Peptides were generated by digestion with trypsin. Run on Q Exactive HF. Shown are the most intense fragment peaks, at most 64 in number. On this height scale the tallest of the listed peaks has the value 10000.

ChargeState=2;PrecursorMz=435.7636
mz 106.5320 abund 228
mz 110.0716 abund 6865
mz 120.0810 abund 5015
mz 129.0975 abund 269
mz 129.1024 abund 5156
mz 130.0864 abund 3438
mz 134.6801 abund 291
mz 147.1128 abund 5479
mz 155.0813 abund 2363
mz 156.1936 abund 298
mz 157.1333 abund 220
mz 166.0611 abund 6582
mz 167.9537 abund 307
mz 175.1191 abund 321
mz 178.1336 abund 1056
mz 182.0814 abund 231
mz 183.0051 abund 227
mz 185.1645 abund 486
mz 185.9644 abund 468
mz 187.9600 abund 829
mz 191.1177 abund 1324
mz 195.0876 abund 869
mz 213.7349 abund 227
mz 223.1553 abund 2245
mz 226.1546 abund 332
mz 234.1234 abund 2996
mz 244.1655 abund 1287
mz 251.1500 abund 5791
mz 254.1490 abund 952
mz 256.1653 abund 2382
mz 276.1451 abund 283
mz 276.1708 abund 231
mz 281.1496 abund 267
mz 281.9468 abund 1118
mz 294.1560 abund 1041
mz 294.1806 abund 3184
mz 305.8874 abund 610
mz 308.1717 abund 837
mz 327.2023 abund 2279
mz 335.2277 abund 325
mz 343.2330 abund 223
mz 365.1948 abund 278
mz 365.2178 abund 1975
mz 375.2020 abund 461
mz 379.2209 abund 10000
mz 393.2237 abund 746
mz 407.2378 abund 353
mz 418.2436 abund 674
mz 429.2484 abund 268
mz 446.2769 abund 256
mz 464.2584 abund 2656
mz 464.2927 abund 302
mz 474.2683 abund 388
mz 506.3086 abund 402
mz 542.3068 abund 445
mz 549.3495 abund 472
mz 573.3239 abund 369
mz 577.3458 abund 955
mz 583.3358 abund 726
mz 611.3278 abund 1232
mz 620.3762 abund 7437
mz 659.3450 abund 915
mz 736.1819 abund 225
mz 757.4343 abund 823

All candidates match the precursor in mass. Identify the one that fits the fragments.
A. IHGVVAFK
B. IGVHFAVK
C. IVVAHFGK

Candidate A, IHGVVAFK.

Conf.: confident
Peak assignments:
| m/z | ion |
|---|---|
| 110.0716 | Imm-H |
| 120.0810 | Imm-F |
| 129.1024 | y1-H2O+ |
| 130.0864 | y1-NH3+ |
| 147.1128 | y1+ |
| 195.0876 | internal HG |
| 223.1553 | a2+ |
| 251.1500 | b2+ |
| 256.1653 | internal GVV |
| 276.1708 | y2-H2O+ |
| 294.1560 | internal HGV |
| 294.1806 | y2+ |
| 308.1717 | b3+ |
| 327.2023 | internal GVVA |
| 365.2178 | y3+ |
| 379.2209 | y7++ |
| 393.2237 | internal HGVV |
| 407.2378 | b4+ |
| 446.2769 | y4-H2O+ |
| 506.3086 | b5+ |
| 549.3495 | a6+ |
| 577.3458 | b6+ |
| 620.3762 | y6+ |
| 757.4343 | y7+ |